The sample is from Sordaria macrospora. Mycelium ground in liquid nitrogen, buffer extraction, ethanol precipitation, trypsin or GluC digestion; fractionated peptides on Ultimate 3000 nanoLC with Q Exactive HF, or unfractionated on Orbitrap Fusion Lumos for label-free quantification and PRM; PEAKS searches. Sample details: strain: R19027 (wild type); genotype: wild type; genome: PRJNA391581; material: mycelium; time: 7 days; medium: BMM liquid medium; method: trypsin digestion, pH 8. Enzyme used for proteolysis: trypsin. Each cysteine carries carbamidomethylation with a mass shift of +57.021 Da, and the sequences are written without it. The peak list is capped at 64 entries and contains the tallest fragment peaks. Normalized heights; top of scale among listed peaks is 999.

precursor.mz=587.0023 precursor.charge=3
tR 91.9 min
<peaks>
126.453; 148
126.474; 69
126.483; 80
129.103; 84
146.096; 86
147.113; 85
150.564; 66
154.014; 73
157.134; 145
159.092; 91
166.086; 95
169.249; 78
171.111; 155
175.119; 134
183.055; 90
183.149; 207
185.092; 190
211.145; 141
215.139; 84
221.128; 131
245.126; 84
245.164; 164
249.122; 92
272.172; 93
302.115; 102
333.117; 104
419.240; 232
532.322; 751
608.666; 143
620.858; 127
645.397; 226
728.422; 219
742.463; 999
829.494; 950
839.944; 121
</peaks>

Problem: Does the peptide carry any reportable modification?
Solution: None to report.

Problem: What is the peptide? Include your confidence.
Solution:
  IGAAAFANTLSPLIFPR (0.99)

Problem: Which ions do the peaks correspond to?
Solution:
171.111: b2
175.119: y1
183.149: internal-PL-CO
185.092: internal-SP
211.145: internal-PL
215.139: internal-TL
245.126: internal-FP
272.172: y2
419.240: y3
532.322: y4
645.397: y5
742.463: y6
829.494: y7

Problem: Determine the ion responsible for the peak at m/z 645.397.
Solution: For m/z 645.397, the assignment is y5: the last 5 residues (LIFPR), charge 1+.

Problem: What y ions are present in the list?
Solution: y1, y2, y3, y4, y5, y6 and y7.